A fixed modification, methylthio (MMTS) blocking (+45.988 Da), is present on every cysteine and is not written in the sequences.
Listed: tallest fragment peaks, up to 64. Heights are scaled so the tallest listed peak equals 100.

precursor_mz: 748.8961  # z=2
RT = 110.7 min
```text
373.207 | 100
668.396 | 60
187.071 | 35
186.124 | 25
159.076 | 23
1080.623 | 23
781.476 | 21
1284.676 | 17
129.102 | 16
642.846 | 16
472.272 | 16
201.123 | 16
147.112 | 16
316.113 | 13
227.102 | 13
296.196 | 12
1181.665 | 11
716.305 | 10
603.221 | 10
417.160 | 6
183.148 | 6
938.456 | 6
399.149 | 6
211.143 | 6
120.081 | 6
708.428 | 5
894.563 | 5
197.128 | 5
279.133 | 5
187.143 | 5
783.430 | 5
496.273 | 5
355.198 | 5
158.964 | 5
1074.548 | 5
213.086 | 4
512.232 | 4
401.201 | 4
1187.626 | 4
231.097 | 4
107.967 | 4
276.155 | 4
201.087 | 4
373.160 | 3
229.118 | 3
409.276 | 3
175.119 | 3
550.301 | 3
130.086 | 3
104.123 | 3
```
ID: DAETGELLPVVPEK
Confidence: confident, 99%
Also possible: none
Modifications: none
Chemical formula: C66H109N15O24
Theoretical neutral mass: 1495.7770 Da
Mass error: +0.4 ppm
Intensity explained: 75%
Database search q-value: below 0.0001
Protein: Polyamine transporter 4 (TPO4, Q12256)
Location: 410-423
Organism: Saccharomyces cerevisiae
Precursor neutral mass: 1495.778 Da
Order not shown by the fragments: D1-A2, G5-E6, P9-V10
Ion assignments:
129.102,y1-H2O+
130.086,y1-NH3+
147.112,y1+
159.076,a2+
183.148,internal LP-CO
187.071,b2+
197.128,internal PV
201.087,internal AE
211.143,internal LP
213.086,internal ET-H2O
227.102,internal PE
231.097,internal ET
276.155,y2+
296.196,internal PVV
316.113,b3+
355.198,y3-H2O+
373.207,y3+
399.149,b4-H2O+
401.201,internal TGEL
409.276,internal LPVV
417.160,b4+
472.272,y4+
603.221,b6+
668.396,y6+
716.305,b7+
781.476,y7+
894.563,y8+
1080.623,y10+
1181.665,y11+

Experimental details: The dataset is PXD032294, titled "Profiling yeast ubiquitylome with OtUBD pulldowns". The sample was sourced from Saccharomyces cerevisiae. Sample details: material: whole cell lysate, affinity pulldown eluate; medium: YPD; time: mid-exponential phase. The digesting enzyme was trypsin. Instrument for these spectra: Q Exactive.